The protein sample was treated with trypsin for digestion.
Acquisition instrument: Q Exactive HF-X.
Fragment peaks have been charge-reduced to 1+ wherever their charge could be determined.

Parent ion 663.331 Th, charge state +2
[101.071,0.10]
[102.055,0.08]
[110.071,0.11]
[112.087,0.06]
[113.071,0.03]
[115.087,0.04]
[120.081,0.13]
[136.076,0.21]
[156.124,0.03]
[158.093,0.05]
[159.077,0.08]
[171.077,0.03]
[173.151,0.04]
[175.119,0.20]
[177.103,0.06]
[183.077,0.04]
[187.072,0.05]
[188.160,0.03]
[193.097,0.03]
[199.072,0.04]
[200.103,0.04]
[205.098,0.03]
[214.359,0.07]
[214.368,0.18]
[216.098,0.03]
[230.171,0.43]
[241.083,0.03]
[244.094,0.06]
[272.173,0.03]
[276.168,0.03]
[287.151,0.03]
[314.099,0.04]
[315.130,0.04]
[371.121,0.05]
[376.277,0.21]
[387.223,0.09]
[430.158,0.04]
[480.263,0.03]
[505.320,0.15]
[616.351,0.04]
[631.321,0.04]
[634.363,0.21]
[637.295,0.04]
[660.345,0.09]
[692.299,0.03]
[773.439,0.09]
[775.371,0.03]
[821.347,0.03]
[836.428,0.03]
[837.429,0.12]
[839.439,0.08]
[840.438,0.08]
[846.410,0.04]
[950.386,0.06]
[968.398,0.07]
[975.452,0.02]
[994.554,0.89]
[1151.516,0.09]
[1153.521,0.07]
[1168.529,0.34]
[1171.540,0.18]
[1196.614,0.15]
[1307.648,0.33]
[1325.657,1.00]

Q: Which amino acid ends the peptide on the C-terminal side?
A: K, that is, lysine.

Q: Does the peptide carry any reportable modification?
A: Yes. Present: a TMT 6/10/11-plex tag on K9.

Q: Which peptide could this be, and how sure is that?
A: ESDGFREEK(+229.16) [99%]

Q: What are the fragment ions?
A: 376.277 = y1; 505.320 = y2; 634.363 = y3; 994.554 = y6; 1196.614 = y8; 692.299 = b6; 821.347 = b7; 950.386 = b8; 616.351 = y3-H2O; 773.439 = y4-NH3; 387.223 = y4-NH3^2; 199.072 = b2-H2O; 314.099 = b3-H2O; 371.121 = b4-H2O; 102.055 = a1; 1325.657 = p; 112.087 = imm. R-NH3; 120.081 = imm. F; 230.171 = tag ion

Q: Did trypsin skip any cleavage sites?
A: 1 missed: after R6.

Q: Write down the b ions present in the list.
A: b6, b7 and b8.

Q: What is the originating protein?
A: Bcl-2-associated transcription factor 1 (BCLAF1, Q9NYF8), residues 449 to 457.

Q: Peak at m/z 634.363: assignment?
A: mz=634.363; ion=y3; description=the last 3 residues (EEK), charge 1+